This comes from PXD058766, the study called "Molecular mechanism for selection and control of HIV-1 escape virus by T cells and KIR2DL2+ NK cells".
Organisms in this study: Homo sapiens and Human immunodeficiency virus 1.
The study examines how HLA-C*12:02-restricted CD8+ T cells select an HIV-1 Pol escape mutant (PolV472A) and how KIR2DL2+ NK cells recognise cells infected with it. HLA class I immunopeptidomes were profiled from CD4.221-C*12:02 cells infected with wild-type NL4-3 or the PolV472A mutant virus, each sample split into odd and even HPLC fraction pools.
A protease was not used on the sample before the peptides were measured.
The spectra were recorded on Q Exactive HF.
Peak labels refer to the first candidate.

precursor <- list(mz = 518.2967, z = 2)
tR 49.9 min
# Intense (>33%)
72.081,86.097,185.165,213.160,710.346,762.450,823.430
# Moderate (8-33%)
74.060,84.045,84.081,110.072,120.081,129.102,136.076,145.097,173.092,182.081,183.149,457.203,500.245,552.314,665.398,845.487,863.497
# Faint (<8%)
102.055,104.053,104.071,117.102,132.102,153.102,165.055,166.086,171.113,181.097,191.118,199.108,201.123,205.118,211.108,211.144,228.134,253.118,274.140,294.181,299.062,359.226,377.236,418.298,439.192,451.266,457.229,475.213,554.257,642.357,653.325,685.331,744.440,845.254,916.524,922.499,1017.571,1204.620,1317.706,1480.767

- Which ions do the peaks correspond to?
  182.081 (y1) | 554.257 (y4) | 653.325 (y5) | 710.346 (y6) | 823.430 (y7) | 922.499 (y8) | 213.160 (b2) | 185.165 (a2) | 171.113 (internal IG) | 72.081 (Imm-V) | 84.045 (Imm-E-18) | 86.097 (Imm-L/I) | 102.055 (Imm-E) | 136.076 (Imm-Y)

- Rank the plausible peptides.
  LVIGVRESY [99%]
Further peaks fit a co-eluting peptide: TATPITIRY, charge 2, m/z 518.30; its peaks: 173.092 (b2) | 274.140 (b3) | 451.266 (y3) | 552.314 (y4) | 665.398 (y5) | 762.450 (y6) | 863.497 (y7)